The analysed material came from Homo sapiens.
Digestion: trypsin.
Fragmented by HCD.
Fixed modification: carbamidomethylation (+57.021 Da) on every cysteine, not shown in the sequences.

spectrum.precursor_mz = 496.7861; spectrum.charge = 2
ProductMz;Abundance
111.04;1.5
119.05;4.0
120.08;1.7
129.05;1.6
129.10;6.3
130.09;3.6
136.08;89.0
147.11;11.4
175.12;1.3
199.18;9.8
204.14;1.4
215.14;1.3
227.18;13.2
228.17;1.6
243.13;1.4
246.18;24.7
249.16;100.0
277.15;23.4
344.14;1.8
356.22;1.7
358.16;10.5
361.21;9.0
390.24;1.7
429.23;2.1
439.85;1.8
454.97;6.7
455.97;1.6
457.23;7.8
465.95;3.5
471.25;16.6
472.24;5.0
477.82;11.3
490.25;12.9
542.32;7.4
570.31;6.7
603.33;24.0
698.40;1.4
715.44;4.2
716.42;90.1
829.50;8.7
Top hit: YILLEN(+0.98)VK
Estimated confidence: 0.99
Competing matches: none
Theoretical neutral mass: 991.5590 Da | Cleavages seen: 7 of 7 | Protein's organism: Homo sapiens | Precursor neutral mass: 991.558 Da | Order not shown by the fragments: none
Matched peaks: y1-H2O 129.10, y1-NH3 130.09, Imm-Y 136.08, y1 147.11, IL-CO internal 199.18, LE-CO internal 215.14, IL internal 227.18, y2-H2O 228.17, LE internal 243.13, y2 246.18, a2 249.16, b2 277.15, EN(+0.98)V internal 344.14, LLE internal 356.22, LEN(+0.98) internal 358.16, y3 361.21, b3 390.24, LEN(+0.98)V internal 457.23, LLEN(+0.98) internal 471.25, y4-H2O 472.24, y4 490.25, y5 603.33, y6-H2O 698.40, y6 716.42, y7 829.50